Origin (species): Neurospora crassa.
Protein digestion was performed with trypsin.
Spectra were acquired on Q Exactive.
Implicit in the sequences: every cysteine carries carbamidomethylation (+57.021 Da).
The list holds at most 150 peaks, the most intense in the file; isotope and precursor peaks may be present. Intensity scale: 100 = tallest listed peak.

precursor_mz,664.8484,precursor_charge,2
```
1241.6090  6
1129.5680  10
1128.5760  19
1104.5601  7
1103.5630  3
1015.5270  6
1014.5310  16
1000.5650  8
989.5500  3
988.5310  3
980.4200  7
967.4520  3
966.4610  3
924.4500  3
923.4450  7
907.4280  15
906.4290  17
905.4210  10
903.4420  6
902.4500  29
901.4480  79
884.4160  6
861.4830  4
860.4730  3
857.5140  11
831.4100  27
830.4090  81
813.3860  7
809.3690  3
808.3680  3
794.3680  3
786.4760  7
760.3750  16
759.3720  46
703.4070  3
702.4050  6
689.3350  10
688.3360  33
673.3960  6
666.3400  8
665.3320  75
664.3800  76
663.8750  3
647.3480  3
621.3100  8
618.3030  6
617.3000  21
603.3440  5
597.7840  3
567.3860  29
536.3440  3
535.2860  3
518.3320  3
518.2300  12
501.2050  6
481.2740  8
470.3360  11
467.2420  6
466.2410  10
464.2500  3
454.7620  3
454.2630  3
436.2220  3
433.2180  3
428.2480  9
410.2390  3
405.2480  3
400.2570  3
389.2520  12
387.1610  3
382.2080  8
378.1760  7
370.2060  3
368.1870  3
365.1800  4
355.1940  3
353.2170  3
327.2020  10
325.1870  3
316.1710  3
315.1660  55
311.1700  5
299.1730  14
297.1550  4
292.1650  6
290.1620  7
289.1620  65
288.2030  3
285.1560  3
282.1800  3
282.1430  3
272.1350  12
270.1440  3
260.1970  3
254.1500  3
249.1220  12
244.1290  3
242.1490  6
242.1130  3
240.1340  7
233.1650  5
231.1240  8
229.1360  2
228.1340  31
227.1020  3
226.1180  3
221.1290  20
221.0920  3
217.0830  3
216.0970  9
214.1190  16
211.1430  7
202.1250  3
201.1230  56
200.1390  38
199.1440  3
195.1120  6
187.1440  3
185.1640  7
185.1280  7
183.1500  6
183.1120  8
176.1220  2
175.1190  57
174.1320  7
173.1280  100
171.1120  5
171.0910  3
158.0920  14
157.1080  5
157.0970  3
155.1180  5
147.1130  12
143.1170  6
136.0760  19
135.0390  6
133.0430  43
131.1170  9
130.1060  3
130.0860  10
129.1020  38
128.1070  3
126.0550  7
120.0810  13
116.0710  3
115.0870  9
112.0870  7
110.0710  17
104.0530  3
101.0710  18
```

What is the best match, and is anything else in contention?
TVNLAAAAVNDNR [near certain, 99%]

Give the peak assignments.
112.0870 (immonium R-17) | 143.1170 (AV-28 internal) | 157.1080 (y1-18) | 158.0920 (y1-17) | 171.1120 (AV internal) | 173.1280 (a2) | 174.1320 (a2 isotope) | 175.1190 (y1) | 176.1220 (y1 isotope) | 183.1120 (b2-18) | 185.1280 (LA internal) | 200.1390 (NL-28 internal) | 201.1230 (b2) | 202.1250 (b2 isotope) | 214.1190 (VN internal) | 228.1340 (NL internal) | 229.1360 (NL internal isotope) | 242.1490 (AAV internal) | 272.1350 (y2-17) | 285.1560 (AVN internal) | 289.1620 (y2) | 297.1550 (b3-18) | 299.1730 (NLA internal) | 315.1660 (b3) | 316.1710 (b3 isotope) | 327.2020 (VNL internal) | 370.2060 (NLAA internal) | 387.1610 (y3-17) | 400.2570 (a4) | 410.2390 (b4-18) | 428.2480 (b4) | 481.2740 (b5-18) | 501.2050 (y4-17) | 518.2300 (y4) | 617.3000 (y5) | 618.3030 (y5 isotope) | 688.3360 (y6) | 689.3350 (y6 isotope) | 759.3720 (y7) | 760.3750 (y7 isotope) | 813.3860 (y8-17) | 830.4090 (y8) | 831.4100 (y8 isotope) | 884.4160 (y9-17) | 901.4480 (y9) | 902.4500 (y9 isotope) | 1014.5310 (y10) | 1015.5270 (y10 isotope) | 1128.5760 (y11)

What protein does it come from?
tRNA (guanine(37)-N(1))-methyltransferase (trm5, F5HAU9), residues 42 to 54.

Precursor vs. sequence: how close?
Compared with the calculated m/z (664.8495), the error amounts to -1.6 ppm.

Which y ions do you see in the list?
y1, y2, y4, y5, y6, y7, y8, y9, y10 and y11.